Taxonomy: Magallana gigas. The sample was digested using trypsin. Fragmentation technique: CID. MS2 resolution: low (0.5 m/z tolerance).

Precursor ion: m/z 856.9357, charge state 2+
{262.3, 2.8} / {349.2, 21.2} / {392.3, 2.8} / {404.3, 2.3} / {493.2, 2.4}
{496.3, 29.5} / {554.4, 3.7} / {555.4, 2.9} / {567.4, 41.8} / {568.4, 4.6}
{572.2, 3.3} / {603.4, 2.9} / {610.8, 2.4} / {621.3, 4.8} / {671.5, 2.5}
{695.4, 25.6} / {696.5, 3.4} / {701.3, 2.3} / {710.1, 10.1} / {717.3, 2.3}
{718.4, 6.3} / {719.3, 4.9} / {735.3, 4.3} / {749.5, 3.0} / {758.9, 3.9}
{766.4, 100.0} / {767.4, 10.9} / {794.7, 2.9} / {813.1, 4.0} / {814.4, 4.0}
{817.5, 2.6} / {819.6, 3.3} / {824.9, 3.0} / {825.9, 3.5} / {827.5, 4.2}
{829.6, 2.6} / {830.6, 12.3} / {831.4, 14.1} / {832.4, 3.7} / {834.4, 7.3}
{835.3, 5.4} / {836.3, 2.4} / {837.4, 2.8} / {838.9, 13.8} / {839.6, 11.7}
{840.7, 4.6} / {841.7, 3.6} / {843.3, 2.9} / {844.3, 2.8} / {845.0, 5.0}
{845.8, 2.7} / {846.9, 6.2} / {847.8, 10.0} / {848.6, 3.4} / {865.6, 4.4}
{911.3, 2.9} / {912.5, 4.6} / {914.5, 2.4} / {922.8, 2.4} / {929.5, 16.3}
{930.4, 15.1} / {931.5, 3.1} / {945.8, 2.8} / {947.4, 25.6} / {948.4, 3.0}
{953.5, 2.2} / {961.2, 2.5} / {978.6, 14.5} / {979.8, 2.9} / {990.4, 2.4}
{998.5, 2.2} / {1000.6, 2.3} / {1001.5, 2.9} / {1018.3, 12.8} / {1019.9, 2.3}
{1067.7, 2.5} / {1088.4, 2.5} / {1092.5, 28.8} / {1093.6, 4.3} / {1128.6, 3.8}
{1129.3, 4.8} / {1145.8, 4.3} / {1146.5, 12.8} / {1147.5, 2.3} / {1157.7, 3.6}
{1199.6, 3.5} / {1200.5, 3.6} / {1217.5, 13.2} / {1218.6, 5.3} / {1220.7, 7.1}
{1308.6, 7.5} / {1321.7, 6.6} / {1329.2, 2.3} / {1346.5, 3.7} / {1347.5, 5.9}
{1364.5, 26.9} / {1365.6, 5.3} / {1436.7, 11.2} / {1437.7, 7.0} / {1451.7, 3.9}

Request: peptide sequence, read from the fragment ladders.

A neutral mass of 1711.857 Da follows from the precursor at m/z 856.9357 with charge 2+.

y-ion series, C-terminus onward, starting at 19.018 (water plus a proton):
y2 262.3: +243.3 = a gap that may be D + K/Q, or E + N, or G + W, or R + S (this step gives no order)
y3 349.2: +86.9 = S
y4 496.3: +147.1 = F
y5 567.4: +71.1 = A
y6 695.4: +128.0 = K/Q
y7 766.4: +71.0 = A
y8 865.6: +99.2 = V
y9 978.6: +113.0 = L/I
y10 1092.5: +113.9 = N
y11 1220.7: +128.2 = K/Q
y12 1321.7: +101.0 = T
y13 1436.7: +115.0 = D
Delta (MH+ - last y): 276.2 = a gap that may be E + F, or E + M(+15.99), or L/I + Y (this step gives no order)

Here is the b series, read from the N-terminus and starting from a proton (1.007):
b ion 392.3: +391.3 = residues left unassigned
b ion 493.2: +100.9 = T
b ion 621.3: +128.1 = K/Q
b ion 735.3: +114.0 = N
b ion 947.4: +212.1 = a gap that may be D + P, or L/I + V (this step gives no order)
b ion 1146.5: +199.1 = a gap that may be A + K/Q (this step gives no order)
b ion 1217.5: +71.0 = A
b ion 1364.5: +147.0 = F
b ion 1451.7: +87.2 = S
Step from the last b ion to MH+ less water: 243.2 = a gap that may be D + K/Q, or E + N, or G + W, or R + S (this step gives no order)

So far the sequence reads [276.2 Da]DT(K/Q)NLVA(K/Q)AFS[243.3 Da], with masses in place of the unread parts. Any L could be I.

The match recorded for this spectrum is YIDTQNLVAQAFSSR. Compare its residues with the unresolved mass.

YI accounts for the 276.2 gap (calc. 276.147).
SR accounts for the 243.3 gap (calc. 243.133).
The peptide's calculated mass is 1711.853 Da.

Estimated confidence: very strong, 99%
Fragment ions: y7 at 766.4 | y5 at 567.4 | y4 at 496.3 | y10 at 1092.5 | b12 at 1364.5 | y6 at 695.4 | b8 at 947.4 | y3 at 349.2 | b8-H2O at 929.5 | y9 at 978.6 | b7-NH3 at 831.4 | b11 at 1217.5 | b10 at 1146.5 | b7-H2O at 830.6 | y13 at 1436.7 | y7 13C at 767.4 | y13-H2O²⁺ at 710.1 | precursor-H2O²⁺ at 847.8 | y11 at 1220.7 | y13 13C at 1437.7 | y12 at 1321.7 | b6-NH3 at 718.4 | b11 13C at 1218.6 | b12 13C at 1365.6 | b5 at 621.3 | y5 13C at 568.4 | y8 at 865.6 | y10 13C at 1093.6 | b6 at 735.3 | b13 at 1451.7 | b10-H2O at 1128.6 | b7-NH3 13C at 832.4 | b11-NH3 at 1200.5 | b11-H2O at 1199.6 | y6 13C at 696.5 | b8 13C at 948.4 | y9 13C at 979.8 | b5-H2O at 603.4 | b9-NH3 at 1001.5 | y2 at 262.3 | b3 at 392.3 | b4 at 493.2 | b6-H2O at 717.3 | b9-H2O at 1000.6 | b10 13C at 1147.5